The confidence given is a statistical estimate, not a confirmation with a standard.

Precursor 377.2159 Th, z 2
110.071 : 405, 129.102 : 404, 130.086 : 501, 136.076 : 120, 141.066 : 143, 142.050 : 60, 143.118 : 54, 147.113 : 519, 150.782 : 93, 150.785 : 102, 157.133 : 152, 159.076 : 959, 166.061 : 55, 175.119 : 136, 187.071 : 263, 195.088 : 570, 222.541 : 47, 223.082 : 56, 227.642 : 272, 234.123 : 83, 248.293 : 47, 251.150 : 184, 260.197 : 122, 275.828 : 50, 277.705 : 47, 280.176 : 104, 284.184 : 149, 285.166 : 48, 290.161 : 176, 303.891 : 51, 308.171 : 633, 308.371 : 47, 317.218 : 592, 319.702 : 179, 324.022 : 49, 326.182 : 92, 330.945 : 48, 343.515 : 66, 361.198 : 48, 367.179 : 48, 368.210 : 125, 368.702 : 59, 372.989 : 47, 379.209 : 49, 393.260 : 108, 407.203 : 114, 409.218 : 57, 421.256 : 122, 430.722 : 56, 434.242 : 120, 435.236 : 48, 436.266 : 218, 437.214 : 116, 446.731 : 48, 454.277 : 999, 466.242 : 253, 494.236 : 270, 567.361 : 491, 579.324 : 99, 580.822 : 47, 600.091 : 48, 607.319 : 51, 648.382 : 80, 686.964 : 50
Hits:
1. DAIHGIK | confident, 99%
Modifications: none
Elemental formula: C33H56N10O10
Error: -1.1 ppm
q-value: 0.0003
Order taken from the database: none
Fragment annotation:
110.071 : 405 <imm. H>, 129.102 : 404 <y1-H2O>, 130.086 : 501 <y1-NH3>, 136.076 : 120 <none>, 141.066 : 143 <none>, 142.050 : 60 <none>, 143.118 : 54 <none>, 147.113 : 519 <y1>, 150.782 : 93 <none>, 150.785 : 102 <none>, 157.133 : 152 <none>, 159.076 : 959 <a2>, 166.061 : 55 <none>, 175.119 : 136 <none>, 187.071 : 263 <b2>, 195.088 : 570 <internal-HG>, 222.541 : 47 <none>, 223.082 : 56 <none>, 227.642 : 272 <y4++>, 234.123 : 83 <none>, 248.293 : 47 <none>, 251.150 : 184 <internal-IH>, 260.197 : 122 <y2>, 275.828 : 50 <none>, 277.705 : 47 <none>, 280.176 : 104 <none>, 284.184 : 149 <y5++>, 285.166 : 48 <none>, 290.161 : 176 <none>, 303.891 : 51 <none>, 308.171 : 633 <internal-IHG>, 308.371 : 47 <none>, 317.218 : 592 <y3>, 319.702 : 179 <y6++>, 324.022 : 49 <none>, 326.182 : 92 <none>, 330.945 : 48 <none>, 343.515 : 66 <none>, 361.198 : 48 <none>, 367.179 : 48 <none>, 368.210 : 125 <p-H2O++>, 368.702 : 59 <p-NH3++>, 372.989 : 47 <none>, 379.209 : 49 <internal-AIHG>, 393.260 : 108 <none>, 407.203 : 114 <none>, 409.218 : 57 <a4>, 421.256 : 122 <internal-IHGI>, 430.722 : 56 <none>, 434.242 : 120 <none>, 435.236 : 48 <none>, 436.266 : 218 <y4-H2O>, 437.214 : 116 <b4>, 446.731 : 48 <none>, 454.277 : 999 <y4>, 466.242 : 253 <a5>, 494.236 : 270 <b5>, 567.361 : 491 <y5>, 579.324 : 99 <a6>, 580.822 : 47 <none>, 600.091 : 48 <none>, 607.319 : 51 <b6>, 648.382 : 80 <none>, 686.964 : 50 <none>

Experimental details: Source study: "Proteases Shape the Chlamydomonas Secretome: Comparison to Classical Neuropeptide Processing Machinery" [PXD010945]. Derived from Chlamydomonas reinhardtii. Conditions of this sample: material: soluble secretome of mating gametes; extract: SDS-PAGE gel slice, tryptic digest. Peptides were generated by digestion with trypsin. Data acquired on Orbitrap Fusion.